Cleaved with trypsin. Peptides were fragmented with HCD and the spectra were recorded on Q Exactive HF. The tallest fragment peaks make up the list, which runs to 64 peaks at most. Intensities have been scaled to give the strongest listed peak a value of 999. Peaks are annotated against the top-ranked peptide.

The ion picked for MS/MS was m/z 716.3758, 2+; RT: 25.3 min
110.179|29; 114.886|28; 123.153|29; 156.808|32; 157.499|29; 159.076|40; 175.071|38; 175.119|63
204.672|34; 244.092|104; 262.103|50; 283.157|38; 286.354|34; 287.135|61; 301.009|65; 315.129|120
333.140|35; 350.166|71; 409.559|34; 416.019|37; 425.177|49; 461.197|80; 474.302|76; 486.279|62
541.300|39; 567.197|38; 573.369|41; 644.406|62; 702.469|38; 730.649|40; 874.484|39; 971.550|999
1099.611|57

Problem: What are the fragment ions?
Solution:
internal SA: 159.076
b2: 175.071
y1: 175.119
b3-H2O: 244.092
b3: 262.103
internal SAQ: 287.135
b4-H2O: 315.129
b4: 333.140
b5: 461.197
y3: 474.302
y8++: 486.279
y9-H2O++: 541.300
y4: 573.369
y5: 644.406
y8: 971.550
y9: 1099.611

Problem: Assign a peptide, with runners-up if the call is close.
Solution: SSSAQPETAVVK(lac)R
P(correct): 90%

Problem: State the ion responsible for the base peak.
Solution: m/z 971.550 is assigned as y8, that is, the last 8 residues (PETAVVKR), charge 1+.

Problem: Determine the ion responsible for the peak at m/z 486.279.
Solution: m/z 486.279: y8++, the last 8 residues (PETAVVKR), charge 2+.